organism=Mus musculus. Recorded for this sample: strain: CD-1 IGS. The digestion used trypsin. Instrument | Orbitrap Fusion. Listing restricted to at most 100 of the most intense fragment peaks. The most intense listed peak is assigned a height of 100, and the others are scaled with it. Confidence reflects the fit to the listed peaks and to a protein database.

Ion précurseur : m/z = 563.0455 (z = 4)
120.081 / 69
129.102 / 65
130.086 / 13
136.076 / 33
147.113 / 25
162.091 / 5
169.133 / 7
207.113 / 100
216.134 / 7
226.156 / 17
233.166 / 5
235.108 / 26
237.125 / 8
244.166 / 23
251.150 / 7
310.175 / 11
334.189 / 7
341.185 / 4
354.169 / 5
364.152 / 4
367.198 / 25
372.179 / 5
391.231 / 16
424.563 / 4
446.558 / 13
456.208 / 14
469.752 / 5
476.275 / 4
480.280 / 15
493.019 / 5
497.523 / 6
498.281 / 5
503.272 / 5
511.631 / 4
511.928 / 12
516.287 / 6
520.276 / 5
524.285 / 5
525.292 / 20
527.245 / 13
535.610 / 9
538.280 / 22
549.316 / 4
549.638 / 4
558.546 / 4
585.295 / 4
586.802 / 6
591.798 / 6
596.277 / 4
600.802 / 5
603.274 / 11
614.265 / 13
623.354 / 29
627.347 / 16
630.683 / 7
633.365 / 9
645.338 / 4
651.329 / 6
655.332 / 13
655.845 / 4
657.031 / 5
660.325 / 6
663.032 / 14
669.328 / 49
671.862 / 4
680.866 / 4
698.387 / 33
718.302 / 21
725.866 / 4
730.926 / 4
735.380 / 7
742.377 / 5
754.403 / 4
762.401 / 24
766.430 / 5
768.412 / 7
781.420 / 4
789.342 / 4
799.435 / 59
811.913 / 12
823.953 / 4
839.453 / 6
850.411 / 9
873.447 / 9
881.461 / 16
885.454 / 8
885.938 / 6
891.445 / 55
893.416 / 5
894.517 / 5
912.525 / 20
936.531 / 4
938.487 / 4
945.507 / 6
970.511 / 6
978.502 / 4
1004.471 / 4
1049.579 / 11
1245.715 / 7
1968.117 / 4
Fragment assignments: 147.113: y(1), 310.175: y(2), 367.198: y(3), 480.280: y(4), 627.347: y(5), 698.387: y(6), 799.435: y(7), 912.525: y(8), 1049.579: y(9), 525.292: y(9)++, 1245.715: y(11), 623.354: y(11)++, 730.926: y(13)++, 766.430: y(14)++, 823.953: y(15)++, 549.638: y(15)+++, 881.461: y(16)++, 945.507: y(17)++, 630.683: y(17)+++, 663.032: y(18)+++, 497.523: y(18)++++, 603.274: b(5), 718.302: b(6), 789.342: b(7), 1004.471: b(9), 600.802: b(11)++, 669.328: b(12)++, 446.558: b(12)+++, 725.866: b(13)++, 811.913: b(15)++, 885.454: b(16)++, 970.511: b(18)++, 129.102: y(1)-H2O, 130.086: y(1)-NH3, 341.185: y(6)-NH3++, 781.420: y(7)-H2O, 894.517: y(8)-H2O, 516.287: y(9)-H2O++, 591.798: b(11)-H2O++, 660.325: b(12)-H2O++, 235.108: a(2), 558.546: prec-H2O++++, 216.134: int SK, 226.156: int PK, 251.150: int HL, 334.189: int PVH, 456.208: int PKDD, 527.245: int PKDDA, 120.081: immonium F, 136.076: immonium Y
Best candidate: [Formyl]-SFPKDDASKPVHLTAFLGYK
Est. probability: 0.25
Not ruled out: another sequence or form [0.75]